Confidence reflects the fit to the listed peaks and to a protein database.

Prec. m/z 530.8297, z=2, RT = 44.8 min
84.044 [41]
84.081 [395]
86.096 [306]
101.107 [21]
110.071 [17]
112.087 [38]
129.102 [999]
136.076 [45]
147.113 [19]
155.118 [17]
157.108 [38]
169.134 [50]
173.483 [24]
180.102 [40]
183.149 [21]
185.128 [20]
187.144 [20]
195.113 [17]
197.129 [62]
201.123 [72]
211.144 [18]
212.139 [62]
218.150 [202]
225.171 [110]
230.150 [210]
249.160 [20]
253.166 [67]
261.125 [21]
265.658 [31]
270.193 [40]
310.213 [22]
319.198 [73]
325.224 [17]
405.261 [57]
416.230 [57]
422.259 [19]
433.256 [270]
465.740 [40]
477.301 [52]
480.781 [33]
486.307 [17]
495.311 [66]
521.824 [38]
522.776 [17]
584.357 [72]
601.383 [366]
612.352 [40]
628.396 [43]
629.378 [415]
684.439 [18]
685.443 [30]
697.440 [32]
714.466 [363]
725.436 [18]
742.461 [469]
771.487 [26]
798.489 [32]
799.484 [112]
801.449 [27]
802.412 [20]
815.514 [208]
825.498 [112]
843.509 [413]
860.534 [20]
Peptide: RLYPVLTKA
Posterior probability: 0.99
Lower-ranked matches: n/a
PTMs: none
Theoretical neutral mass: 1059.6441 Da
Intensity explained: 70%
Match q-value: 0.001
Protein match: Peroxisomal membrane protein 2 (PXMP2, Q9NR77)
Protein's organism: Homo sapiens
Observed mass: 1059.645 Da
Order not shown by the fragments: R1-L2
Fragment assignments:
immonium K-NH3 84.081
immonium L/I 86.096
immonium K 101.107
immonium R-NH3 112.087
immonium Y 136.076
int(PV-CO) 169.134
int(PV) 197.129
y2-NH3 201.123
int(TK-H2O) 212.139
y2 218.150
int(TK) 230.150
b2-NH3 253.166
int(YP) 261.125
b4²⁺ 265.658
b2 270.193
int(PVL) 310.213
y3 319.198
a3 405.261
b3-NH3 416.230
b7²⁺ 422.259
b3 433.256
b8-H2O²⁺ 477.301
b8²⁺ 486.307
parent-H2O²⁺ 521.824
a5 601.383
b5-NH3 612.352
b5 629.378
a6 714.466
b6-NH3 725.436
b6 742.461
a7 815.514
b7-H2O 825.498
b7 843.509

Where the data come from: Organism of origin: Homo sapiens. The sample: run type: fraction series; strain: SK-N-MC expressing HLA-A*02:01; material: cells; health: Ewing sarcoma; treatment: interferon gamma; dose: 100 IU/mL; time: 24 h; extract: HLA class I peptides (bb7.2 immunoprecipitation); fraction: 8. Protease digestion: not performed. Run on Orbitrap Fusion, fragmented with HCD.